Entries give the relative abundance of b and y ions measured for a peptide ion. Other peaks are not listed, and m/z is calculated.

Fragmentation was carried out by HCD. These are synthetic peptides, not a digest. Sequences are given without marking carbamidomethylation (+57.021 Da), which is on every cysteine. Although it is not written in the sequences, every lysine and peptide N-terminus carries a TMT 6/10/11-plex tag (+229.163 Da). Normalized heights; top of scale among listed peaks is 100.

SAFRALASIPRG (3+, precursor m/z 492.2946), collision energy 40
(265.158,6) (y_5++);
(317.202,10) (b_1);
(329.193,35) (y_3);
(346.208,35) (b_4++);
(388.239,45) (b_2);
(438.269,5) (b_6++);
(442.277,9) (y_4);
(473.787,14) (b_7++);
(517.303,100) (b_8++);
(529.309,52) (y_5);
(535.308,30) (b_3);
(544.322,6) (y_10++);
(573.845,27) (b_9++);
(579.841,9) (y_11++);
(600.346,70) (y_6);
(622.372,6) (b_10++);
(713.430,32) (y_7);
(784.468,38) (y_8);
(1033.599,11) (b_8)

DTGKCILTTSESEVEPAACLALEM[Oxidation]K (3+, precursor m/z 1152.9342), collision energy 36
(345.197,14) (b_1);
(376.276,29) (y_1);
(446.245,6) (b_2);
(510.781,10) (b_5++);
(523.311,15) (y_2);
(567.323,23) (b_6++);
(623.865,36) (b_7++);
(652.354,23) (y_3);
(674.389,29) (b_8++);
(724.913,17) (b_9++);
(765.438,18) (y_4);
(768.429,18) (b_10++);
(832.950,48) (b_11++);
(836.475,21) (y_5);
(860.524,6) (b_4);
(876.466,40) (b_12++);
(940.987,100) (b_13++);
(949.559,9) (y_6);
(990.522,52) (b_14++);
(1020.555,5) (b_5);
(1055.043,56) (b_15++);
(1103.569,7) (b_16++);
(1109.590,12) (y_7);
(1133.639,8) (b_6);
(1139.088,6) (b_17++);
(1174.606,5) (b_18++);
(1180.627,6) (y_8);
(1246.723,13) (b_7);
(1251.664,4) (y_9);
(1346.682,3) (b_21++);
(1348.717,37) (y_10);
(1448.818,4) (b_9);
(1477.759,8) (y_11)

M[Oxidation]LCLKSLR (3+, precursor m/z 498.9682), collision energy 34
(175.119,100) (y_1);
(288.203,6) (y_2);
(366.750,5) (y_4++);
(375.235,5) (y_3);
(377.206,9) (b_1);
(423.292,11) (y_5++);
(490.290,10) (b_2);
(503.307,14) (y_6++);
(559.849,36) (y_7++);
(560.835,29) (b_5++);
(604.351,28) (b_6++);
(650.320,6) (b_3);
(660.893,17) (b_7++)

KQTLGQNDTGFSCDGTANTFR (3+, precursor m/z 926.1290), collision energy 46
(175.119,92) (y_1);
(294.218,26) (b_1++);
(322.187,30) (y_2);
(358.247,47) (b_2++);
(408.771,70) (b_3++);
(423.235,16) (y_3);
(465.313,27) (b_4++);
(493.824,30) (b_5++);
(537.278,13) (y_4);
(557.853,22) (b_6++);
(587.428,47) (b_1);
(608.315,21) (y_5);
(614.874,13) (b_7++);
(672.388,37) (b_8++);
(709.363,6) (y_6);
(715.487,29) (b_2);
(722.912,5) (b_9++);
(751.422,8) (b_10++);
(766.384,100) (y_7);
(816.534,17) (b_3);
(881.411,12) (y_8);
(929.618,9) (b_4);
(986.640,9) (b_5);
(1041.442,8) (y_9);
(1114.698,4) (b_6);
(1128.474,9) (y_10);
(1275.542,2) (y_11);
(1332.564,5) (y_12);
(1343.768,2) (b_8);
(1433.611,3) (y_13)